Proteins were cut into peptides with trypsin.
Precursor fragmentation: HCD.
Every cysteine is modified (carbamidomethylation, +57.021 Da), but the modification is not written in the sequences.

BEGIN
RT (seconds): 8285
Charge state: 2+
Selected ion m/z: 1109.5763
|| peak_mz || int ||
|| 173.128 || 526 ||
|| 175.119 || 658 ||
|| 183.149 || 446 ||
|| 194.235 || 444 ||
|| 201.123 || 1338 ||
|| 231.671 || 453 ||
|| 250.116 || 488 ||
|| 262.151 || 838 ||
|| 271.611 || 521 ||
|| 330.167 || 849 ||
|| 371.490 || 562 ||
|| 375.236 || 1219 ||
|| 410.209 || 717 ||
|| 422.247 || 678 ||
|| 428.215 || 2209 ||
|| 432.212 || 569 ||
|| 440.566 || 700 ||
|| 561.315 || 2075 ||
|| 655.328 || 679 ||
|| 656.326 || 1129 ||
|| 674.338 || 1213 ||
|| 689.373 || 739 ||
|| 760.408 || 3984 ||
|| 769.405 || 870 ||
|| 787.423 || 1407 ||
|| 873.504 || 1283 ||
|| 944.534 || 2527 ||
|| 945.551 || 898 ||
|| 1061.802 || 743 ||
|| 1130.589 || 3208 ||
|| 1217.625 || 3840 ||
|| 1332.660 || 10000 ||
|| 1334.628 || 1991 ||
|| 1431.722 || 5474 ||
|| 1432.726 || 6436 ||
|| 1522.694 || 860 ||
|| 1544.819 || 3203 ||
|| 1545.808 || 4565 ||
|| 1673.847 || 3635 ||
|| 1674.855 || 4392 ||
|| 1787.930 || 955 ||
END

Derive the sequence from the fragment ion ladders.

In neutral form, the 2+ precursor at m/z 1109.5763 has a mass of 2217.138 Da.

The y series goes from the C-terminus, and its starting value is water plus a proton (19.018):
y1 175.119: +156.101 = R
y2 262.151: +87.032 = S
y3 375.236: +113.085 = L/I
y4 561.315: +186.079 = W
y5 689.373: +128.058 = Q
y6 760.408: +71.035 = A
y7 873.504: +113.096 = L/I
y8 944.534: +71.030 = A
y10 1130.589: +186.055 = tentatively A + D, or E + G, order unknown
y11 1217.625: +87.036 = S
y12 1332.660: +115.035 = D
y13 1431.722: +99.062 = V
y14 1544.819: +113.097 = L/I
y15 1673.847: +129.028 = E
Last y ion to MH+: 544.30 = a stretch that the mass alone does not identify

Take a proton (1.007) as the start and read the b series from the N-terminus:
b2 201.123: +200.116 = tentatively L/I + S, or T + V, order unknown
b 432.212: +231.089 = a stretch that the mass alone does not identify
b 674.338: +242.126 = tentatively E + L/I, or K + N, order unknown
b 787.423: +113.085 = L/I

Across the two ladders, b 432.212 to the complement of y 1673.847: 113.09 = L/I

That gives [200.116 Da][231.089 Da]LELVDS[186.055 Da]ALAQWLSR; these steps do not settle the rest. Read L as L or I.

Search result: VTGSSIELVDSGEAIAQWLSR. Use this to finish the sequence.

The gap of 200.116 is VT, calculated 200.116.
The gap of 231.089 is GSS, calculated 231.086.
The gap of 186.055 is GE, calculated 186.064.
The whole peptide comes to 2217.128 Da, against 2217.138 measured.

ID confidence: confident, 99%
What each peak is: {"1332.660": "y12", "1432.726": "y13 M+1", "1431.722": "y13", "1674.855": "y15 M+1", "760.408": "y6", "1217.625": "y11", "1673.847": "y15", "1130.589": "y10", "1544.819": "y14", "944.534": "y8", "561.315": "y4", "787.423": "b8", "201.123": "b2", "873.504": "y7", "375.236": "y3", "674.338": "b7", "656.326": "b7-H2O", "769.405": "b8-H2O", "330.167": "SIE internal", "262.151": "y2", "689.373": "y5", "175.119": "y1", "432.212": "b5", "173.128": "a2"}